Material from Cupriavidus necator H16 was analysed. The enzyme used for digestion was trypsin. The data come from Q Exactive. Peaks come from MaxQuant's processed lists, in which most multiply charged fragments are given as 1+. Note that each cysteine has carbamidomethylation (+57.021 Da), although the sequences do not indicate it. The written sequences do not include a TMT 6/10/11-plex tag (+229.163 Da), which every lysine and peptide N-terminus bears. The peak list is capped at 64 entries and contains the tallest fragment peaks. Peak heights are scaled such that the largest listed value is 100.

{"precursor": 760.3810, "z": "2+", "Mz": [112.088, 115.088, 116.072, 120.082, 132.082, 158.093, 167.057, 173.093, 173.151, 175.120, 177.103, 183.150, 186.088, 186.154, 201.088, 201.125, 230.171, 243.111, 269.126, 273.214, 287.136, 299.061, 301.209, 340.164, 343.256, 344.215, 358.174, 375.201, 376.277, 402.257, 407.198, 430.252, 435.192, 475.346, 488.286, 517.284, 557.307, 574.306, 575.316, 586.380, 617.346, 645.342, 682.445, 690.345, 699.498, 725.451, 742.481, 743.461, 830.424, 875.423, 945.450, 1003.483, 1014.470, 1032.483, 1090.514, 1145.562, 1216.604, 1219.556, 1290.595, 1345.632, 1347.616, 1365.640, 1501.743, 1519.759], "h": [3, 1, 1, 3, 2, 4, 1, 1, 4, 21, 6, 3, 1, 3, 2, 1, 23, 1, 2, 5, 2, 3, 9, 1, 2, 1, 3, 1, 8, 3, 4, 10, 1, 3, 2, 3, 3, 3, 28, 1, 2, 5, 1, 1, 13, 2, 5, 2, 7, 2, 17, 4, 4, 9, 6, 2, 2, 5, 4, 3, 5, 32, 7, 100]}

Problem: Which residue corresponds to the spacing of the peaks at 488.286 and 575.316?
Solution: The step is 87.030; serine (S) has residue mass 87.032 and matches it.

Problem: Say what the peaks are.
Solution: 175.120 [y1 +R], 375.201 [y3 +AE], 488.286 [y4 +L], 575.316 [y5 +S], 690.345 [y6 +D], 875.423 [y8 +NA], 1003.483 [y10 +GA], 1090.514 [y11 +S], 1219.556 [y12 +E], 301.209 [b1 +A], 430.252 [b2 +E], 517.284 [b3 +S], 574.306 [b4 +G], 645.342 [b5 +A], 830.424 [b7 +NA], 945.450 [b8 +D], 1032.483 [b9 +S], 1145.562 [b10 +L], 1216.604 [b11 +A], 158.093 [y1-NH3], 287.136 [y2-NH3], 358.174 [y3-NH3], 557.307 [y5-H2O], 1014.470 [b9-H2O], 273.214 [a1], 402.257 [a2], 617.346 [a5], 1519.759 [prec], 243.111 [internal-GAN], 112.088 [imm R-NH3], 230.171 [intact tag]

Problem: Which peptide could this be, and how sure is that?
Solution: AESGANADSLAER, probability 0.99

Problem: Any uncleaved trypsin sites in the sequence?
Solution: There are none.

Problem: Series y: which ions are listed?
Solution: y1, y3, y4, y5, y6, y8, y10, y11 and y12.

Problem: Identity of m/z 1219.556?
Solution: m/z 1219.556 is labelled y12, which refers to the last 12 residues (ESGANADSLAER), charge 1+.